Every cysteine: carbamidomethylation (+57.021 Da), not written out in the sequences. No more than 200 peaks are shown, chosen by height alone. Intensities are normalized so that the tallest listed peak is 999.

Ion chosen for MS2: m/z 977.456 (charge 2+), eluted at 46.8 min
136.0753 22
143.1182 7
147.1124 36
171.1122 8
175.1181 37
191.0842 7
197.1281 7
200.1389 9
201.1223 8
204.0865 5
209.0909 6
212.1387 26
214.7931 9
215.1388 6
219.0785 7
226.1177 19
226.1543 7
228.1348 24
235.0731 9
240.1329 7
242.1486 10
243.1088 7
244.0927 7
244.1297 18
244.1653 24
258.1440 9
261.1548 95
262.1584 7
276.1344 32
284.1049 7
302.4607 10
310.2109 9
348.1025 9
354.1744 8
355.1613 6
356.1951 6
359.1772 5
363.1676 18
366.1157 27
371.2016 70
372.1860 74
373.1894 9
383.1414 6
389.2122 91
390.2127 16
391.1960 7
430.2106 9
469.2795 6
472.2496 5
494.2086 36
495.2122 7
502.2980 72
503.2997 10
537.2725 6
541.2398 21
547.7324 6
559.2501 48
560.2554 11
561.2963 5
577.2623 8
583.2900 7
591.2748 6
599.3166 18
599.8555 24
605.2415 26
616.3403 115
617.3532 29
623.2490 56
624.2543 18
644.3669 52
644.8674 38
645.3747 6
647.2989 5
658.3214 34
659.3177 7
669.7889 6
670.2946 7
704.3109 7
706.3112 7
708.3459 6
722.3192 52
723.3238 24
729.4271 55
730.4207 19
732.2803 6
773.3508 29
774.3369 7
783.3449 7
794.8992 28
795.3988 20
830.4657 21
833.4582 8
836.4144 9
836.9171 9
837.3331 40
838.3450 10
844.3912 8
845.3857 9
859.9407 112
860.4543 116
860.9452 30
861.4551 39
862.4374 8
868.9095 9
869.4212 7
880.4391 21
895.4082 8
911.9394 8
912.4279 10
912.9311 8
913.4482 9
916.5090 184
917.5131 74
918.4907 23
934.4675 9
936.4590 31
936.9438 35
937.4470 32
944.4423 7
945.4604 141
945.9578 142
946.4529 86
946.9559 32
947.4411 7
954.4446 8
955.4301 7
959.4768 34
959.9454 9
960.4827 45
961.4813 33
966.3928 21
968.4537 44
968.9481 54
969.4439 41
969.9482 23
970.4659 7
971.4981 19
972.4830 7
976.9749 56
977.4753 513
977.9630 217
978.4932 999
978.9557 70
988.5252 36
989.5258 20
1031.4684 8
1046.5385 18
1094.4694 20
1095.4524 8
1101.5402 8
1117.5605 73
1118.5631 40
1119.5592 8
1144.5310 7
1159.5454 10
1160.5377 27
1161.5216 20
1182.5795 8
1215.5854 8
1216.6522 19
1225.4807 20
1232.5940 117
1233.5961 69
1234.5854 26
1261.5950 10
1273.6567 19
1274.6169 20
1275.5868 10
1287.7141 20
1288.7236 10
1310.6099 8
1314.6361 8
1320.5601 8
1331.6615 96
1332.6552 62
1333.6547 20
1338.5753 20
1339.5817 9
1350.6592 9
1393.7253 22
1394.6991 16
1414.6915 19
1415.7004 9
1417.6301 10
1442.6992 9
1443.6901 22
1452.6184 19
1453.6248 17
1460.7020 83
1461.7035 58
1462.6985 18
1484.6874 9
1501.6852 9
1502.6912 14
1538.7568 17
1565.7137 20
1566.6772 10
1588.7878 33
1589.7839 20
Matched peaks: 147.1124 -> y1 +K, 261.1548 -> y2 +N, 389.2122 -> y3 +Q, 502.2980 -> y4 +I, 616.3403 -> y5 +N, 729.4271 -> y6 +L, 860.4543 -> y7 +M, 988.5252 -> y8 +Q, 1117.5605 -> y9 +E, 1232.5940 -> y10 +D, 1331.6615 -> y11 +V, 1460.7020 -> y12 +E, 1588.7878 -> y13 +K, 794.8992 -> y13++, 911.9394 -> y15++ +SM(ox), 219.0785 -> b2 +MS, 366.1157 -> b3 +M(ox), 494.2086 -> b4 +K, 623.2490 -> b5 +E, 722.3192 -> b6 +V, 837.3331 -> b7 +D, 966.3928 -> b8 +E, 1094.4694 -> b9 +Q, 547.7324 -> b9++, 1225.4807 -> b10 +M, 1338.5753 -> b11 +L, 669.7889 -> b11++, 1452.6184 -> b12 +N, 1565.7137 -> b13 +I, 783.3449 -> b13++, 244.1297 -> y2-NH3, 371.2016 -> y3-H2O, 372.1860 -> y3-NH3, 599.3166 -> y5-NH3, 971.4981 -> y8-NH3, 1215.5854 -> y10-NH3, 1314.6361 -> y11-NH3, 1442.6992 -> y12-H2O, 1443.6901 -> y12-NH3, 348.1025 -> b3-H2O, 430.2106 -> b4-CH4SO, 559.2501 -> b5-CH4SO, 605.2415 -> b5-H2O, 658.3214 -> b6-CH4SO, 704.3109 -> b6-H2O, 773.3508 -> b7-CH4SO, 1320.5601 -> b11-H2O, 774.3369 -> b13-H2O++, 895.4082 -> b15-H2O++, 191.0842 -> a2, 945.4604 -> prec-CH4SO++, 968.4537 -> prec-H2O++, 200.1389 -> int(LN-CO), 228.1348 -> int(LN), 235.0731 -> int(SM(ox)), 240.1329 -> int(KE-H2O), 242.1486 -> int(IQ), 243.1088 -> int(QN), 258.1440 -> int(KE), 356.1951 -> int(NIQ), 359.1772 -> int(MLN), 363.1676 -> int(SM(ox)K), 373.1894 -> int(QML), 469.2795 -> int(LNIQ), 262.1584 -> y2 isotope, 390.2127 -> y3 isotope, 495.2122 -> b4 isotope, 503.2997 -> y4 isotope, 560.2554 -> b5-CH4SO isotope, 624.2543 -> b5 isotope, 670.2946 -> b11++ isotope, 723.3238 -> b6 isotope, 795.3988 -> y13++ isotope, 861.4551 -> y7 isotope, 945.9578 -> prec-CH4SO++ isotope, 946.4529 -> prec-CH4SO++ 2nd isotope, 946.9559 -> prec-CH4SO++ 3rd isotope, 968.9481 -> prec-H2O++ isotope, 969.4439 -> prec-H2O++ 2nd isotope, 969.9482 -> prec-H2O++ 3rd isotope, 989.5258 -> y8 isotope, 1118.5631 -> y9 isotope, 1119.5592 -> y9 2nd isotope, 1233.5961 -> y10 isotope, 1332.6552 -> y11 isotope, 1333.6547 -> y11 2nd isotope, 1339.5817 -> b11 isotope, 1453.6248 -> b12 isotope, 1461.7035 -> y12 isotope, 1462.6985 -> y12 2nd isotope, 1589.7839 -> y13 isotope
Candidates, best first:
#1 MSM(ox)KEVDEQMLNIQNK | likely
#2 M(ox)SMKEVDEQMLNIQNK | unlikely
Too few site-determining ions to place the modification firmly.
Precursor neutral mass: 1952.897 Da

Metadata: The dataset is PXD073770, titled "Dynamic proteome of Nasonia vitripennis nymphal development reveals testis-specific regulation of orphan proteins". Biological source: Nasonia vitripennis. The proteins underwent trypsin digestion. The instrument in this experiment was Q Exactive HF.